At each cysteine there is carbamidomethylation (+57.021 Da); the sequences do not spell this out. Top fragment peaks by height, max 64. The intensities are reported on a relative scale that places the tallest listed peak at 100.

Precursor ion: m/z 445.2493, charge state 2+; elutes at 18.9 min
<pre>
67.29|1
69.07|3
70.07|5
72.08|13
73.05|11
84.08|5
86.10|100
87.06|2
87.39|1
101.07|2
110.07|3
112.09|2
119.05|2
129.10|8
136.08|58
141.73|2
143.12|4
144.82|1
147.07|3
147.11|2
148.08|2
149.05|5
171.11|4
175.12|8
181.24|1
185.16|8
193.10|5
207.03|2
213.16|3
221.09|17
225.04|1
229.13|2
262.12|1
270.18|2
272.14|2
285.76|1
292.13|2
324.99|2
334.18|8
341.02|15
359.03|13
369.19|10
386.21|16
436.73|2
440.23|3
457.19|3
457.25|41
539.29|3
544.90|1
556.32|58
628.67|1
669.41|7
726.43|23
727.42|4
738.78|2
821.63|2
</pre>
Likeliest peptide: YGIVAPNR
P(correct): 99%
Other possibilities: none in contention
Modified residues: none
Molecular formula: C40H64N12O11
Theoretical neutral mass: 888.4818 Da
Mass error: +2.6 ppm
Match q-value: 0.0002
Source protein: UTP--glucose-1-phosphate uridylyltransferase (galU, B0M983)
Peak annotations:
- 175.12: y1
- 386.21: y3
- 457.25: y4
- 229.13: y4²⁺
- 556.32: y5
- 669.41: y6
- 726.43: y7
- 221.09: b2
- 334.18: b3
- 272.14: y2-NH3
- 369.19: y3-NH3
- 440.23: y4-NH3
- 539.29: y5-NH3
- 193.10: a2
- 436.73: prec-NH3²⁺
- 143.12: internal GI-CO
- 171.11: internal GI
- 185.16: internal IV-CO
- 213.16: internal IV
- 270.18: internal GIV
- 70.07: imm. P
- 72.08: imm. V
- 86.10: imm. L/I
- 87.06: imm. N
- 112.09: imm. R-NH3
- 136.08: imm. Y

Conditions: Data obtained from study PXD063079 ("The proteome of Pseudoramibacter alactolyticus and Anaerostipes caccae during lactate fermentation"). Species listed for the study: Anaerostipes caccae and Pseudoramibacter alactolyticus. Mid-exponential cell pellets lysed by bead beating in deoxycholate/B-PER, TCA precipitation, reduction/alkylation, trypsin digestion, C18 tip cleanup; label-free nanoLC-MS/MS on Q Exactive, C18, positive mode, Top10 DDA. The sample: material: cells; time: mid-exponential phase. Proteins were proteolysed with trypsin. Instrument: Q Exactive (fragmentation by HCD).